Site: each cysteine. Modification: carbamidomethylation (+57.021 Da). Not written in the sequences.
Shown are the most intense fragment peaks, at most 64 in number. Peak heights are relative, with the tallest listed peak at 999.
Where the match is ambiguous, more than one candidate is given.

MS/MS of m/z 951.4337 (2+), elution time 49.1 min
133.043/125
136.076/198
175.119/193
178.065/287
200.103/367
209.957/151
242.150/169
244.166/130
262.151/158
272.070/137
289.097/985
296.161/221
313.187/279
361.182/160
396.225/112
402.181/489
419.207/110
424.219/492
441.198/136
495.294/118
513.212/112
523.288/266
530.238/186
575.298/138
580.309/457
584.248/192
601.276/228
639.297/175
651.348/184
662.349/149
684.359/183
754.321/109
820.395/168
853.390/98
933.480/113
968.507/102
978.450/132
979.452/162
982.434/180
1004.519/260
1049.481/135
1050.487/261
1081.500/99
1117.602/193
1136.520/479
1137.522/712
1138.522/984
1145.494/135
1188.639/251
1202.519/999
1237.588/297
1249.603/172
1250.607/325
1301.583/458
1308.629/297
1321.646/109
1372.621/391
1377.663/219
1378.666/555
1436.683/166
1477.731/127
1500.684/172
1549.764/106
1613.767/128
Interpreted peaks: 175.119 (y(1) +R), 262.151 (y(2) +S), 639.297 (y(5) +M[Oxidation]MV), 754.321 (y(6) +D), 853.390 (y(7) +V), 982.434 (y(8) +E), 1145.494 (y(9) +Y), 1202.519 (y(10) +G), 1301.583 (y(11) +V), 1372.621 (y(12) +A), 1500.684 (y(13) +Q), 1613.767 (y(14) +L), 289.097 (b(2) +CQ), 402.181 (b(3) +L), 530.238 (b(4) +Q), 601.276 (b(5) +A), 1049.481 (b(9)), 1081.500 (y(9)-CH4SO), 1138.522 (y(10)-CH4SO), 1237.588 (y(11)-CH4SO), 1308.629 (y(12)-CH4SO), 1436.683 (y(13)-CH4SO), 1549.764 (y(14)-CH4SO), 272.070 (b(2)-NH3), 513.212 (b(4)-NH3), 584.248 (b(5)-NH3), 133.043 (a(1)), 313.187 (LQA internal), 136.076 (Imm-Y)
Proposed peptide: CQLQAVGYEVDM[Oxidation]MVSR
ID confidence: tentative
Next best: CQLQAVGYEVDMM[Oxidation]VSR (tentative)
Same sequence; the site is what is uncertain.
Protein match: NAD-reducing hydrogenase HoxS subunit gamma (hoxU, P22318) | Position in protein: 106-121 | Taxon: Cupriavidus necator
Looks chimeric with: ATQLDALAIAIGTSHGAYK, charge 2, m/z 951.01; its peaks: 575.298 (y(5)), 820.395 (y(8)), 933.480 (y(9)), 1004.519 (y(10)), 1117.602 (y(11)), 1188.639 (y(12))

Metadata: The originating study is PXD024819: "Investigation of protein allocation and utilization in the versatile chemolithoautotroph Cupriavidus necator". The sample material stems from Cupriavidus necator H16. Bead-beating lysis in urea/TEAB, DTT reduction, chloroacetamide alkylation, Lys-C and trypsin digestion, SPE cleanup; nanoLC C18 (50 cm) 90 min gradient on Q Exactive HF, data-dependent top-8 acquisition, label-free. Digestion of the proteins employed trypsin. Spectra were recorded on Q Exactive HF using HCD fragmentation.